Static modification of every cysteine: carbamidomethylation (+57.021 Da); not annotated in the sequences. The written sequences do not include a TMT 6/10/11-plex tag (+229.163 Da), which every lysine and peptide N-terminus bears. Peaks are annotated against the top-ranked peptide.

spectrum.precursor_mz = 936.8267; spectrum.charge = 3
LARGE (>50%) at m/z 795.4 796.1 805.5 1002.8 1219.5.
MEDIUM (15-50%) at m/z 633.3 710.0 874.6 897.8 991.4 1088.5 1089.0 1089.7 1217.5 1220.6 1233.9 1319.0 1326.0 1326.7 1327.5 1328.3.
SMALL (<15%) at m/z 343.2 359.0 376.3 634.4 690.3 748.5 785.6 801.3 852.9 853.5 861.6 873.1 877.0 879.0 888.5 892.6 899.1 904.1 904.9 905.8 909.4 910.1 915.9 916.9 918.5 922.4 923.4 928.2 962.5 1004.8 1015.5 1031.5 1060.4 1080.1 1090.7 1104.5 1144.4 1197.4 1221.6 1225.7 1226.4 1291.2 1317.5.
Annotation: y1 (376.3); y3 (633.3); y3 iso1 (634.4); b4 (690.3); y8++ (710.0); y4 (748.5); y10++ (795.4); b5 (805.5); y11++ (852.9); y5 (861.6); b12++ (874.6); y12++ (909.4); y6 (962.5); b7 (991.4); y14++ (1002.8); b15++ (1031.5); y15++ (1060.4); b16++ (1088.5); b8 (1104.5); b9 (1219.5); b9 iso1 (1220.6); y18++ (1225.7)
Top hit: EAMEDGEIDGNKVTLDWAK (99%)
Mods: only the fixed ones; Elemental formula: C114[13C]12H201N26[15N]3O40S; Calculated mass: 2807.4620 Da; Error: -1.3 ppm; From protein: Nucleolin (Ncl, P09405); Protein positions: 625-643; Taxon: Mus musculus

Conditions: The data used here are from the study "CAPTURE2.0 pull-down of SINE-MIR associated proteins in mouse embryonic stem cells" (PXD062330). Sample origin: Mus musculus. The enzyme used for digestion was trypsin. For these measurements the instrument was Orbitrap Eclipse and fragmentation was done by CID. The fragment scans are low resolution (about ±0.5 m/z).